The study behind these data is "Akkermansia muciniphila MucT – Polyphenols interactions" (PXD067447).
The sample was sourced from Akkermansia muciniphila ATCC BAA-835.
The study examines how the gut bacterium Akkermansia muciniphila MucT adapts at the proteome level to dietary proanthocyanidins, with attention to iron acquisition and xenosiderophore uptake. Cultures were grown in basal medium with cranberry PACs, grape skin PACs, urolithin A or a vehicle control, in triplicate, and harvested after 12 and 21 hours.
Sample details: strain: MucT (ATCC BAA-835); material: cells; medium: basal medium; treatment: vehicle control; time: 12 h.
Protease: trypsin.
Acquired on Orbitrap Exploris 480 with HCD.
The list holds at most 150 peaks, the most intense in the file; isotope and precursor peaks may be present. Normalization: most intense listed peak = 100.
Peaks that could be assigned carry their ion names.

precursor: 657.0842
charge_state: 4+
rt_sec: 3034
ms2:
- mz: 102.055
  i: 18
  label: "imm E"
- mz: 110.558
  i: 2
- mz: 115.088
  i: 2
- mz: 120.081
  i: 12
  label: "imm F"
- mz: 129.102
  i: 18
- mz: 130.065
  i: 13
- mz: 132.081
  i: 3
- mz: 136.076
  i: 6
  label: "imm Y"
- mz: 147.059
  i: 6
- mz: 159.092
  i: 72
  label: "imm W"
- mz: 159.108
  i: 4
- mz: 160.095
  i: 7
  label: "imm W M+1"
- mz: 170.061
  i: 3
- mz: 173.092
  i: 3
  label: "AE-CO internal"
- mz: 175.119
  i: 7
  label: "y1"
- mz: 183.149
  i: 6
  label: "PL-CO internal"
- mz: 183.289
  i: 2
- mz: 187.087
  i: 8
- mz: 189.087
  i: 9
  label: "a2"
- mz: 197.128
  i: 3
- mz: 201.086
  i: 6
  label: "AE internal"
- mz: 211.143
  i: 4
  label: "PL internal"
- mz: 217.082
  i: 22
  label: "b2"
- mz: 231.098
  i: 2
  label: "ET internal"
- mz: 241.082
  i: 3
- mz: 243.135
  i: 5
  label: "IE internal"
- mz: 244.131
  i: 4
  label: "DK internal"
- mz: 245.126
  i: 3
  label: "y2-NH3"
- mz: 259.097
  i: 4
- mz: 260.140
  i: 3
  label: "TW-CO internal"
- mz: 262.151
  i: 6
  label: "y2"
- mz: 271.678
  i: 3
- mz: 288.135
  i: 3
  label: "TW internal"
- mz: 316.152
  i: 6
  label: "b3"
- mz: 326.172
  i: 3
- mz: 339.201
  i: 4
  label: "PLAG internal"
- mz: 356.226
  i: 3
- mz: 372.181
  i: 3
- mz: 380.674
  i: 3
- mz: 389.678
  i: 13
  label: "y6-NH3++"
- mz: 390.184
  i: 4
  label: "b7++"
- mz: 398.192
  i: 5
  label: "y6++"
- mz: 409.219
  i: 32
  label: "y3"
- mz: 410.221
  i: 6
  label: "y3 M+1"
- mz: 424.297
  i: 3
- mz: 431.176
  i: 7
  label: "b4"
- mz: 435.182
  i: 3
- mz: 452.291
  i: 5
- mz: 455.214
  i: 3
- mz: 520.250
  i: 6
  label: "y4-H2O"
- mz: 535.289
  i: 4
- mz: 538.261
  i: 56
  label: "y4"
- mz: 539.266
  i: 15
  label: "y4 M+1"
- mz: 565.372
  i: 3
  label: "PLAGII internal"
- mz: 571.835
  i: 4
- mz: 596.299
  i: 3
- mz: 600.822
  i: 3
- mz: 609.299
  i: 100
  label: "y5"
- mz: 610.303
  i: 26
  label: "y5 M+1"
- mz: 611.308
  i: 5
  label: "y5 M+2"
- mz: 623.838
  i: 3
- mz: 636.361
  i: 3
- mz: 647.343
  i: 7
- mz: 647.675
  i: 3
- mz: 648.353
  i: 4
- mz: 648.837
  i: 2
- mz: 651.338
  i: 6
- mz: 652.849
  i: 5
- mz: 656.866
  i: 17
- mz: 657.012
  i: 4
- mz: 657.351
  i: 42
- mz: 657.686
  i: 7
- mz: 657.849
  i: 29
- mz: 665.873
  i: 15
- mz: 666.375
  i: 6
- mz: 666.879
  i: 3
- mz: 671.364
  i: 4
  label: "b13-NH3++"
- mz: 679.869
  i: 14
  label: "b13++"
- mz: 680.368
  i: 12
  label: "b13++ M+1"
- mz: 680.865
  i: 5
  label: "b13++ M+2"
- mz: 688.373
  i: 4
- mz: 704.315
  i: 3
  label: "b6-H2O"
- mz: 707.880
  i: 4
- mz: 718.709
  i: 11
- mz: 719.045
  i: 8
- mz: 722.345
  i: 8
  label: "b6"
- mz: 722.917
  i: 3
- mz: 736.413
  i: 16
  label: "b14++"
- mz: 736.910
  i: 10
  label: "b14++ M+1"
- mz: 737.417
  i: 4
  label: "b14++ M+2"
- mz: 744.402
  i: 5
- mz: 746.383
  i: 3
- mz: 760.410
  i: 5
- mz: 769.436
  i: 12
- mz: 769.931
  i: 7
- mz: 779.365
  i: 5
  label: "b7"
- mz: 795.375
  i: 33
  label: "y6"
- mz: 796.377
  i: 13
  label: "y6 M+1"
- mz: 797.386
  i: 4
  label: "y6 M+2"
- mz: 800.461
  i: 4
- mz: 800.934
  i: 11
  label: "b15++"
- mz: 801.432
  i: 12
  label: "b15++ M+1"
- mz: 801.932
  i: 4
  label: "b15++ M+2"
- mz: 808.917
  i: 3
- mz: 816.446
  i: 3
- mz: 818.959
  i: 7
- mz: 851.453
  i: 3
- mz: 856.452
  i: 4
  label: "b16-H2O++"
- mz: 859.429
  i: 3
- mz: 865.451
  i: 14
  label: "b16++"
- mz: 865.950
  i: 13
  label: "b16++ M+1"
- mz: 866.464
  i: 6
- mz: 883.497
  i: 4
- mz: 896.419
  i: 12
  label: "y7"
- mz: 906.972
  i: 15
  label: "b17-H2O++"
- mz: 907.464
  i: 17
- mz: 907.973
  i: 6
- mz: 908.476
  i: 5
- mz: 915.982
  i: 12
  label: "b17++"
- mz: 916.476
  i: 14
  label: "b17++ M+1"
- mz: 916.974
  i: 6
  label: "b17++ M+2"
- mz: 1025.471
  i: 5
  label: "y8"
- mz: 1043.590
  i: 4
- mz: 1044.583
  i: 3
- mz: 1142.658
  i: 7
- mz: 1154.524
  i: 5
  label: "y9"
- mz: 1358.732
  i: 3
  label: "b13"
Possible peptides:
* SEVDKYGKPLAGIIEETWAEFSR	99%
Mods: none
Formula: C119H181N29O38
Precursor error: -1.7 ppm
Bond coverage: 15 of 22
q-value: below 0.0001
Order not fixed by the main ion series: S1-E2, K5-Y6, K8-I13